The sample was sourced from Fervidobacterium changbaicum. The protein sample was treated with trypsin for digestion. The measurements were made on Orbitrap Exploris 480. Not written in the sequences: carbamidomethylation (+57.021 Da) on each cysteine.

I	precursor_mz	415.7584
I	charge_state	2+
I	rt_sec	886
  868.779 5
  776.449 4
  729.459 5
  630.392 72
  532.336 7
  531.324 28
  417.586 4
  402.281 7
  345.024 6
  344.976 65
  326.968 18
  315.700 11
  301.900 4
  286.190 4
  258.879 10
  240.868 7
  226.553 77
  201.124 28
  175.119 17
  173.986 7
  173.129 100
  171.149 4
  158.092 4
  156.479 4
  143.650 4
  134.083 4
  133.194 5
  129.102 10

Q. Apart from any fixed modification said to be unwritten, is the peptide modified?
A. None.

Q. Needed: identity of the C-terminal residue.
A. R = arginine.

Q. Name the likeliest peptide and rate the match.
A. {"TVVEVKR": "99%"}

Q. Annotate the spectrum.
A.
y1 175.12
y3 402.28
y4 531.32
y5 630.39
y5++ 315.70
y6 729.46
b2 201.12
y1-NH3 158.09
y2-NH3 286.19
a2 173.13